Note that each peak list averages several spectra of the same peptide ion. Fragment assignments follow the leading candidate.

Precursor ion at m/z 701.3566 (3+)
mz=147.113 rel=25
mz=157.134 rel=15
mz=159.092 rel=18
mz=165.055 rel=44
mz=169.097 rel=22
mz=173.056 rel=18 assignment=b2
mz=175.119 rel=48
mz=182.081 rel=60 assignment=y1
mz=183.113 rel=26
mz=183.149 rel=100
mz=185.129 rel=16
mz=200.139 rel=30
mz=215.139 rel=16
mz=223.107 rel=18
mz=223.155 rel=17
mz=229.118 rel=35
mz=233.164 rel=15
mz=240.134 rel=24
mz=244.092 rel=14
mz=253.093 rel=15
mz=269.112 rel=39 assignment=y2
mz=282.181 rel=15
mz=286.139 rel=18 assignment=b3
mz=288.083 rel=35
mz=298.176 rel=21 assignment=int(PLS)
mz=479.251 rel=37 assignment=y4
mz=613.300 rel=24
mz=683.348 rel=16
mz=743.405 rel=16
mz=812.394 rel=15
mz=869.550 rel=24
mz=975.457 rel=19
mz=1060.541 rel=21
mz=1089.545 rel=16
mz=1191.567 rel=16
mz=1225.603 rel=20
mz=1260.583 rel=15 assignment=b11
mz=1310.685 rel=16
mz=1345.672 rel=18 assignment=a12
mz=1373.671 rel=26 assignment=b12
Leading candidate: DGINISRPDEYIHIPLSY
Confidence: fairly confident
Elemental formula: C95H144N24O30
Intensity explained: 25%
Backbone bonds with an ion: 7 of 17
Order not shown by the fragments: D1-G2, N4-Y11, H13-I14, P15-L16

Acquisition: The analysed material came from Escherichia coli. Fragment ions were generated by HCD.